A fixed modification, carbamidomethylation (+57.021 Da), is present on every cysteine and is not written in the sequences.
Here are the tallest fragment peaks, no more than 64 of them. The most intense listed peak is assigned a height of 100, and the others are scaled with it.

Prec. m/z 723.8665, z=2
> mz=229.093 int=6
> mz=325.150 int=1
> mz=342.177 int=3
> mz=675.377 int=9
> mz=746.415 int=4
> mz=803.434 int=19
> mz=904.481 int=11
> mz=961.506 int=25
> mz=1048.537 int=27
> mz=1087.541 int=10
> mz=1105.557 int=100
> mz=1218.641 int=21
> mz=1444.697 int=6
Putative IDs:
1. NNLGSGTGAGTATIGR, probability 99%
Molecular formula: C57H99N21O23
Theoretical neutral mass: 1445.7223 Da
Mass error: -2.6 ppm
Bond coverage: 8 of 15
Protein match: HECT-type E3 ubiquitin transferase (LOC112288903, A0A7I4F0P7)
Species: Physcomitrium patens
Measured neutral mass: 1445.718 Da
Peak annotations: 229.093 = b2; 325.150 = b3-NH3; 342.177 = b3; 675.377 = y7; 746.415 = y8; 803.434 = y9; 904.481 = y10; 961.506 = y11; 1048.537 = y12; 1087.541 = y13-H2O; 1105.557 = y13; 1218.641 = y14

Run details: Species of origin: Physcomitrium patens. Cleavage enzyme: trypsin. The mass spectrometer used for acquisition was LTQ Orbitrap Velos.